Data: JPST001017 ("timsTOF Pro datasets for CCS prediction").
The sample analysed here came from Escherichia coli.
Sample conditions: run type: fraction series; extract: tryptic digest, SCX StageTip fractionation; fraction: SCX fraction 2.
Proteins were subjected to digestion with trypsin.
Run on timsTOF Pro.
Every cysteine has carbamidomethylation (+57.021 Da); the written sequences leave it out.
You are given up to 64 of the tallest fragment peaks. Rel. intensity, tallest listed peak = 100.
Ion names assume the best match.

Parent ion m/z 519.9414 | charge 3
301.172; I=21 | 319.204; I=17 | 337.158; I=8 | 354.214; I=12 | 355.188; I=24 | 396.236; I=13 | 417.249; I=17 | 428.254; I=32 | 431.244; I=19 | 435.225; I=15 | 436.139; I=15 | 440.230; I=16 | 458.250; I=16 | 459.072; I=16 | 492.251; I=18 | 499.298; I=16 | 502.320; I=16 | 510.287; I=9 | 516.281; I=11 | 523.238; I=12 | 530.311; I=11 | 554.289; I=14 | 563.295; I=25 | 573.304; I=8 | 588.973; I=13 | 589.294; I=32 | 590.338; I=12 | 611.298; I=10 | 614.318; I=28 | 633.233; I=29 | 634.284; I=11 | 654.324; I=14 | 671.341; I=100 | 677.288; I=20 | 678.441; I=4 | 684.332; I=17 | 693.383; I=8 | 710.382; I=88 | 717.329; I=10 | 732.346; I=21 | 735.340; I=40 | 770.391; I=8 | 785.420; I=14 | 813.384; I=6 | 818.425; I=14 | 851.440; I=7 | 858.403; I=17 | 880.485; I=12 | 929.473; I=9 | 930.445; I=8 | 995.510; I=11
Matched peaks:
492.251  y4+
563.295  y5+
735.340  y7+
710.382  b6+
880.485  b8+
995.510  b9+
499.298  y5-CH4SO+
614.318  y6-CH4SO+
671.341  y7-CH4SO+
717.329  y7-H2O+
Proposed sequence: KFVTAYLGDAGM[Oxidation]LR
Posterior probability: 90%
PTMs: oxidation on M12
Elemental formula: C70H112N18O20S
Bonds covered: 5 of 13
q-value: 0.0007
Protein: Ecotin (eco, P23827)
Residues whose order the peaks leave open: K1-Y6, G11-R14